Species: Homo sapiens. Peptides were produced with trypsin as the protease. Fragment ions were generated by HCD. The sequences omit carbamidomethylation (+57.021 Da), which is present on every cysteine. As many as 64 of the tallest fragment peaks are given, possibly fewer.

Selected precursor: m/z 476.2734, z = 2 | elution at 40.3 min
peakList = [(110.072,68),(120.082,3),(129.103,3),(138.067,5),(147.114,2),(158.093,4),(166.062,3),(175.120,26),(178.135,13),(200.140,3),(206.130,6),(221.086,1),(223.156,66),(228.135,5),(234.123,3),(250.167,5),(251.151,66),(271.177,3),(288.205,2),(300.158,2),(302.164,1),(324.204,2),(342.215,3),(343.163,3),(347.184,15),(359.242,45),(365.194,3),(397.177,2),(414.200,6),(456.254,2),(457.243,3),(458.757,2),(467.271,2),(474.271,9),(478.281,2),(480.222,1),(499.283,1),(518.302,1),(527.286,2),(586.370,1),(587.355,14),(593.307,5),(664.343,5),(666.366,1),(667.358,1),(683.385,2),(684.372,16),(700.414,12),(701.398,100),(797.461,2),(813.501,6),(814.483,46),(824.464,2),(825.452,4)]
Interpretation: HLNIN[+0.9840]AIR
Posterior probability: 0.99
Modified residues: deamidation on N5
Theoretical neutral mass: 950.5298 Da
Precursor mass error: +2.6 ppm
Backbone bonds with an ion: 7 of 7
Source protein: Leucine-rich repeat and immunoglobulin-like domain-containing nogo receptor-interacting protein 1 (LINGO1, Q96FE5)
Residues: 224-231
Organism: Homo sapiens
Precursor neutral mass: 950.532 Da
Stretches of unproven order: none
Fragment assignments:
Imm-H: 110.072
y1-NH3: 158.093
y1: 175.120
internal-LN-CO: 200.140
a2: 223.156
internal-LN: 228.135
b2: 251.151
y2-NH3: 271.177
y2: 288.205
internal-IN[+0.9840]A: 300.158
y3-NH3: 342.215
internal-NIN[+0.9840]: 343.163
b3-H2O: 347.184
y3: 359.242
b3: 365.194
internal-NIN[+0.9840]A: 414.200
y4-NH3: 457.243
prec-H2O++: 467.271
y4: 474.271
b4: 478.281
y5: 587.355
b5: 593.307
b6: 664.343
y6-NH3: 684.372
y6: 701.398
y7-NH3: 797.461
y7: 814.483